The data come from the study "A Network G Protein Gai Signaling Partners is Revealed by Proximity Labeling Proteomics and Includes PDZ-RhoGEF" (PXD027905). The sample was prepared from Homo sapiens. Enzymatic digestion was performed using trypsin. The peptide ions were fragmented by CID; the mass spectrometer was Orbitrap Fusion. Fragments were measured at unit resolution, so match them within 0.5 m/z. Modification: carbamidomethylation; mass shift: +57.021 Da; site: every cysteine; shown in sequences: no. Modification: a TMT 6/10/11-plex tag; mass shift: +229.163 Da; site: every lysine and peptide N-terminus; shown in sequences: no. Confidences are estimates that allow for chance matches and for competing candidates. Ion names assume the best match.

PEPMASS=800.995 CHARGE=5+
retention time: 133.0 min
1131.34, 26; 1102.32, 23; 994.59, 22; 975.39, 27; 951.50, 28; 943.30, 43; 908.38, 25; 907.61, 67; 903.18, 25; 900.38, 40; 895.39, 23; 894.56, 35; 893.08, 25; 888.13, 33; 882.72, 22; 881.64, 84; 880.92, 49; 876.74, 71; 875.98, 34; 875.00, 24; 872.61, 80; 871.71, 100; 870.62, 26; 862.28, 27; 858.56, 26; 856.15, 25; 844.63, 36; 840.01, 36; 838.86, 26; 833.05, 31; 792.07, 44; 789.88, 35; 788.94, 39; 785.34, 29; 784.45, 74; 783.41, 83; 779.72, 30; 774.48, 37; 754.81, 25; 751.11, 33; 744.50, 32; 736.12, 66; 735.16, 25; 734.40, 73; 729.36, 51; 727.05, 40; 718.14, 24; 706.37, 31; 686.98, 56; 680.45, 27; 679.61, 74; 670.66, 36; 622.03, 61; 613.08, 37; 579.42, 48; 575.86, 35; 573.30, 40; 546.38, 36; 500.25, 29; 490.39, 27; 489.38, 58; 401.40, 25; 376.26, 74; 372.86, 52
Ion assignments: 376.26 y1, 401.40 y6²⁺, 489.38 y2, 546.38 y3, 573.30 b3, 744.50 y5, 779.72 y13²⁺, 858.56 b6, 1102.32 b18²⁺
Putative peptide: EVDPSTGELQSLQM[Oxidation]PESEGPSSLDPSQEGPTGLK
Conf.: 0.90
Modified residues: oxidation on M14; Elemental formula: C163[13C]8H276N40[15N]2O65S; Calculated monoisotopic mass: 3999.9512 Da; Matched intensity: 13%; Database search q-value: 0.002; Residues whose order the peaks leave open: E1-D3, P4-T6, G7-E18, G19-S21, S22-E28, P30-T31